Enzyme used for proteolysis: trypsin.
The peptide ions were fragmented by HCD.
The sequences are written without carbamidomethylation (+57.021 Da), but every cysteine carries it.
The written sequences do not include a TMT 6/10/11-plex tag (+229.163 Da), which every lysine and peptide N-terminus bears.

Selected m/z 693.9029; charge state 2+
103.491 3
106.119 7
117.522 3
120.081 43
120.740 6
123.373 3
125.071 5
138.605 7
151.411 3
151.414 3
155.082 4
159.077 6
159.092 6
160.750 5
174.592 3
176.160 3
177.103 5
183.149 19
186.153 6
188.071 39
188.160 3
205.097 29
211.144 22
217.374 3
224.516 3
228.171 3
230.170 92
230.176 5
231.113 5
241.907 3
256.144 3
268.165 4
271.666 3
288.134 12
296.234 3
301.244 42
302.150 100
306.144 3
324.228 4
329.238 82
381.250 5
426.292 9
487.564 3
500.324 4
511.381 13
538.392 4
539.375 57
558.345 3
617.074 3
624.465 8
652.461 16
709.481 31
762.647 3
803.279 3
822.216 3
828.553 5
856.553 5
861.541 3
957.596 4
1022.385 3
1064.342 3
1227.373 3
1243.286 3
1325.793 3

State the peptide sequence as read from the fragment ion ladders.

The 2+ precursor ion, m/z 693.9029, has neutral mass 1385.791 Da.

Beginning at a proton (1.007), read the b ions from the N-terminus:
b1 329.238: +328.231 = V with the terminal +229.16
b2 426.292: +97.054 = P
b3 539.375: +113.083 = L/I
b4 652.461: +113.086 = L/I
b5 709.481: +57.020 = G
b6 856.553: +147.072 = F
b7 957.596: +101.043 = T
Gap from the last b ion to MH+ - H2O: 411.19 = a gap, not read here

So far the sequence reads VPLLGFT[gap 411.19], with masses in place of the unread parts. Each L may be isoleucine.

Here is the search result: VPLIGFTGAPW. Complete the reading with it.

The gap of 411.19 is GAPW, calculated 411.191.
Whole peptide: calculated 1385.791 Da, measured 1385.791.

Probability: 99%
Assignments:
205.097  y1
302.150  y2
329.238  b1
426.292  b2
539.375  b3
652.461  b4
709.481  b5
856.553  b6
957.596  b7
301.244  a1
511.381  a3
624.465  a4
828.553  a6
159.077  internal-TG
183.149  internal-PL-CO
211.144  internal-PL
288.134  internal-GFT-H2O
306.144  internal-GFT
324.228  internal-PLI
381.250  internal-PLIG
120.081  F immonium
159.092  W immonium
230.170  cleaved tag